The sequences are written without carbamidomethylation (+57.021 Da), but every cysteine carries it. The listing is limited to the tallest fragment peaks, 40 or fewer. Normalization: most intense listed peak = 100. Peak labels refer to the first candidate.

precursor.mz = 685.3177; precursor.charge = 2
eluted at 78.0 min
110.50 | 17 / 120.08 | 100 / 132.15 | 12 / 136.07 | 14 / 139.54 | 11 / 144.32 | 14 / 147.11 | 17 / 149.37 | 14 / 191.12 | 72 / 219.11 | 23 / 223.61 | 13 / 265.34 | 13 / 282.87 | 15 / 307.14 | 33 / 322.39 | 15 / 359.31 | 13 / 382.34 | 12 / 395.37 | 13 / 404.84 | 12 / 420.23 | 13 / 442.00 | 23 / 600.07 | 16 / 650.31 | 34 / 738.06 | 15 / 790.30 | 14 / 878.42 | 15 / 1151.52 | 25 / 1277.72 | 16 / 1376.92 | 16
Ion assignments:
120.08: imm(F)
147.11: y1
191.12: a2
219.11: b2
307.14: y2
420.23: y3
650.31: y5
878.42: y7
1151.52: y10
First choice: AFGTDDLTEICK
How sure: very strong
PTMs: only the fixed ones
Molecular formula: C58H92N14O22S
Calculated monoisotopic mass: 1368.6231 Da
Bond coverage: 6 of 11
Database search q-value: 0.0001
Species: Sparus aurata
Precursor neutral mass: 1368.621 Da
Order taken from the database: A1-F2, G3-D5, D6-L7, T8-E9

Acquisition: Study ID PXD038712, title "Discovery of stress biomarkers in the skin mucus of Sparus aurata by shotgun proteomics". Organism: Sparus aurata. Recorded for this sample: material: skin mucus; treatment: hypoxia. Proteins were cut into peptides with trypsin. The peptides were measured on Q Exactive.